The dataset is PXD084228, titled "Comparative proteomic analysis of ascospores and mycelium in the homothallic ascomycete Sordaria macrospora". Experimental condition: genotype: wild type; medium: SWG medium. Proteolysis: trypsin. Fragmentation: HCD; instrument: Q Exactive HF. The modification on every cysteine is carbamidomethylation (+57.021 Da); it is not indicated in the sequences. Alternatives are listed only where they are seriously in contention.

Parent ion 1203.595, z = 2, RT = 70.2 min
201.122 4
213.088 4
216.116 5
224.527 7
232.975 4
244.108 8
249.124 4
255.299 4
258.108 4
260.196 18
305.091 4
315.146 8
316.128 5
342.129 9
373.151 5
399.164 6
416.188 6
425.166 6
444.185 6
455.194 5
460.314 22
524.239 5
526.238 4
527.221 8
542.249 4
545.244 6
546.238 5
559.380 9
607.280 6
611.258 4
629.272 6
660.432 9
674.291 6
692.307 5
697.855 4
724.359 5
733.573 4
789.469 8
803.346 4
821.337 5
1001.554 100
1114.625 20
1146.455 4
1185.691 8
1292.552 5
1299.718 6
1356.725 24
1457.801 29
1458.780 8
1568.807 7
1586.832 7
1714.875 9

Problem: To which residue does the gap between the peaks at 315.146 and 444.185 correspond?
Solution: The step is 129.039; glutamate (E) has residue mass 129.043 and matches it.

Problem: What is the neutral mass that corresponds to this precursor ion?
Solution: Evaluating 2 × (m/z − 1.00728) gives 2405.175 Da.

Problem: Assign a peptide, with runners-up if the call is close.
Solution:
* AGWETFEQTGNALPDETVSILK (near certain, 99%)

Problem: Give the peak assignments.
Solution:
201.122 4 int(TV)
213.088 4 int(PD)
216.116 5 ?
224.527 7 ?
232.975 4 ?
244.108 8 int(GW)
249.124 4 int(TF)
255.299 4 ?
258.108 4 int(EQ)
260.196 18 y2
305.091 4 ?
315.146 8 b3
316.128 5 int(WE)
342.129 9 int(PDE)
373.151 5 int(GWE)
399.164 6 ?
416.188 6 ?
425.166 6 ?
444.185 6 b4
455.194 5 ?
460.314 22 y4
524.239 5 ?
526.238 4 ?
527.221 8 b5-H2O
542.249 4 int(PDETV)
545.244 6 b5
546.238 5 ?
559.380 9 y5
607.280 6 ?
611.258 4 ?
629.272 6 ?
660.432 9 y6
674.291 6 b6-H2O
692.307 5 b6
697.855 4 ?
724.359 5 ?
733.573 4 ?
789.469 8 y7
803.346 4 b7-H2O
821.337 5 b7
1001.554 100 y9
1114.625 20 y10
1146.455 4 ?
1185.691 8 y11
1292.552 5 b12
1299.718 6 y12
1356.725 24 y13
1457.801 29 y14
1458.780 8 ?
1568.807 7 y15-NH3
1586.832 7 ?
1714.875 9 y16

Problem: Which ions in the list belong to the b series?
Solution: b3, b4, b5, b6, b7 and b12.

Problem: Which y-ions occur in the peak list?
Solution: y2, y4, y5, y6, y7, y9, y10, y11, y12, y13, y14 and y16.

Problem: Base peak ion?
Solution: Peak m/z 1001.554 -> y9: the last 9 residues (PDETVSILK), charge 1+.